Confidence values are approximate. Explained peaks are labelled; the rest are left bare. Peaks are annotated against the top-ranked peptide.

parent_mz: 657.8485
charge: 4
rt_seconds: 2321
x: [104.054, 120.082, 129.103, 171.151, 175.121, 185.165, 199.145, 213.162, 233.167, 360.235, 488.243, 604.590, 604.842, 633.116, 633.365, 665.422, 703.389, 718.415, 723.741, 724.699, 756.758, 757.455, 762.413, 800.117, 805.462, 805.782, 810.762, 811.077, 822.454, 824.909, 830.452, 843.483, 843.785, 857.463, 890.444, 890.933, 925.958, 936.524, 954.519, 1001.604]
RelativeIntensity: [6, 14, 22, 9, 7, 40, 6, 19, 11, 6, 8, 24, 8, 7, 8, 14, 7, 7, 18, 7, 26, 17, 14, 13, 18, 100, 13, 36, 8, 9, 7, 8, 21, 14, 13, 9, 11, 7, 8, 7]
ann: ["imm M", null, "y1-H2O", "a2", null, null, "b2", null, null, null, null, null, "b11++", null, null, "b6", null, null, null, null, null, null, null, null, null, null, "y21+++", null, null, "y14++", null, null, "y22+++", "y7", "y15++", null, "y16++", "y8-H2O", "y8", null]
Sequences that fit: {"VVNRPVIAMEVTDIVPPWNEAIK + a potassium ion in place of a proton (+37.956 Da) (site open)": 0.40}
Precursor neutral mass: 2627.365 Da

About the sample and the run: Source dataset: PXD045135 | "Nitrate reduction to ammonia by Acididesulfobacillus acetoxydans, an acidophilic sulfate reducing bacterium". Taxon: Acididesulfobacillus acetoxydans. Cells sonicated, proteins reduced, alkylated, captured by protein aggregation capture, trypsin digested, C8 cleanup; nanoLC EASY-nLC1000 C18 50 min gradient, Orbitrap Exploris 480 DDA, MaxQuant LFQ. The sample: strain: DSM 29876; material: cells; medium: anoxic basal medium with glycerol and yeast extract; time: mid-exponential phase; treatment: nitrate as electron acceptor (20 mM nitrate). Proteins were subjected to digestion with trypsin. Acquisition details: instrument Orbitrap Exploris 480, fragmentation HCD.